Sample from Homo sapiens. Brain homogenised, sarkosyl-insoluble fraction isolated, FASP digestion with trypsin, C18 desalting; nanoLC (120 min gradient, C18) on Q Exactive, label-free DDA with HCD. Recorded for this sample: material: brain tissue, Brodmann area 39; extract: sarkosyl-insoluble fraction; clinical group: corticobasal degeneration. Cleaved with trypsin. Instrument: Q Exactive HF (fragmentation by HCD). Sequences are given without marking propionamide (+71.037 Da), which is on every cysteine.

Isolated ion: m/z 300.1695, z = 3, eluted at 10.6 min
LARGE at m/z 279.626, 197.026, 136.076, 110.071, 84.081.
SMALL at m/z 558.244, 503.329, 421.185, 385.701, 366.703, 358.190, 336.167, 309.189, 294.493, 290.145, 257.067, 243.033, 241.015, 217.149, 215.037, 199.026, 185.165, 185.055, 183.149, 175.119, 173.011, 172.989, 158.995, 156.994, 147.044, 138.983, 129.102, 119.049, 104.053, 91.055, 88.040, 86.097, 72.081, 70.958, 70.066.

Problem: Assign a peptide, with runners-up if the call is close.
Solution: KVLHMDR, 0.99

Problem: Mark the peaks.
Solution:
175.119 y1
290.145 y2
421.185 y3
558.244 y4
279.626 y4 2+
336.167 y5 2+
385.701 y6 2+
294.493 prec-NH3 3+
72.081 imm(V)
84.081 imm(K-NH3)
86.097 imm(L/I)
88.040 imm(D)
104.053 imm(M)
110.071 imm(H)

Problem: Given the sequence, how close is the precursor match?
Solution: That is an error of +1.3 ppm, since the calculated m/z is 300.1691.

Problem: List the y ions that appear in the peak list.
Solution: y1, y2, y3, y4, y5 and y6.